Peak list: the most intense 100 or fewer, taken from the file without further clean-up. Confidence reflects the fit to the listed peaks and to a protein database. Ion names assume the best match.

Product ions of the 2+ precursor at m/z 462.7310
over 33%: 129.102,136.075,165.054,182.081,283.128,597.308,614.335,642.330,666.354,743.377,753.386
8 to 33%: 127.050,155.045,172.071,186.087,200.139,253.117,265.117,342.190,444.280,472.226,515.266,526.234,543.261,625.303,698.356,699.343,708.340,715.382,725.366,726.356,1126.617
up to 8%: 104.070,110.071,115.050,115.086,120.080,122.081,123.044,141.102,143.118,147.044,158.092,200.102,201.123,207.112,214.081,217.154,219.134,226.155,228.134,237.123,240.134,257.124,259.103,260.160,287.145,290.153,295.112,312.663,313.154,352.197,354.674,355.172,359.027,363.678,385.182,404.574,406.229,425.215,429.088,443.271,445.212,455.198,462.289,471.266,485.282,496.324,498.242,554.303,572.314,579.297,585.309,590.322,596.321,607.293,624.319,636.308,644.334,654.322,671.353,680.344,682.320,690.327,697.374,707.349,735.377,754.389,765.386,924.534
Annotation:
  182.081 y1
  283.128 y2
  666.354 y6
  753.386 y7
  172.071 b2
  259.103 b3
  472.226 b5
  543.261 b6
  642.330 b7
  743.377 b8
  265.117 y2-H2O
  735.377 y7-H2O
  425.215 y8-H2O 2+
  155.045 b2-NH3
  455.198 b5-NH3
  526.234 b6-NH3
  624.319 b7-H2O
  625.303 b7-NH3
  312.663 b7-H2O 2+
  313.154 b7-NH3 2+
  725.366 b8-H2O
  726.356 b8-NH3
  363.678 b8-NH3 2+
  515.266 a6
  614.335 a7
  715.382 a8
  201.123 internal VT
  136.075 imm. Y
  754.389 y7 isotope
Possible identities:
#1 GNSGRAVTY | 0.99
PTMs: none
Chemical formula: C38H61N13O14
Mass error: +1.5 ppm
Share of listed intensity explained: 62%
Backbone bonds with an ion: 6 of 8

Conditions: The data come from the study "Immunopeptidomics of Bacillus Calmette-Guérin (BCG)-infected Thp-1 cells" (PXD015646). Experimental condition: organism: Homo sapiens infected with Mycobacterium bovis BCG; strain: THP-1; material: macrophage-like cells (PMA-differentiated); treatment: infection with BCG-GFP; extract: HLA class I-bound peptides (W6/32 immunoprecipitation); fraction: pooled odd HPLC fractions. Digestion enzyme: none used. Acquisition was done on Orbitrap Fusion Lumos.